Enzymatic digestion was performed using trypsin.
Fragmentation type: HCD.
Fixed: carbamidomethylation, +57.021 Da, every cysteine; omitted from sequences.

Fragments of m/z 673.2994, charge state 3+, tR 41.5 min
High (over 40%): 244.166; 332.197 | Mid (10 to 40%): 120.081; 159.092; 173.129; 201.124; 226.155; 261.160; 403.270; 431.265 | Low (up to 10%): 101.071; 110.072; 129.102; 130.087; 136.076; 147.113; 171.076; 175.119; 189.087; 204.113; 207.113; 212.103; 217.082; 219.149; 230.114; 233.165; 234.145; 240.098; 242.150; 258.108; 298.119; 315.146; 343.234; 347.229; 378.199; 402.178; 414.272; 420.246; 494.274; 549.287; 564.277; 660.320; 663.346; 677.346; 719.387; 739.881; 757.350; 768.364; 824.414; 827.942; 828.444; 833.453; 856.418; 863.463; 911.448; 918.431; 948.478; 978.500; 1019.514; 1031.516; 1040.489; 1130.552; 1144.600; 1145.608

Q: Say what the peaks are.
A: 101.071: immonium Q, 120.081: immonium F, 129.102: y1-H2O, 130.087: y1-NH3, 147.113: y1, 159.092: immonium W, 189.087: a2, 217.082: b2, 420.246: y4, 549.287: y5, 660.320: y6-NH3, 677.346: y6, 824.414: y7, 911.448: y8, 1040.489: y9

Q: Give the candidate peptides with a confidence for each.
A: SEWQSMTQESFQESSVK (confidence 99%)

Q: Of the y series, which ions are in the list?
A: y1, y4, y5, y6, y7, y8 and y9.

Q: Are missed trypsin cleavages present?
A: None were missed.

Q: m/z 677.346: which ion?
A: The peak at m/z 677.346 is the ion y6, which here means the last 6 residues (QESSVK), charge 1+.

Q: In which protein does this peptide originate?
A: SUN domain-containing protein 2 (SUN2, Q9UH99, Homo sapiens), residues 393 to 409.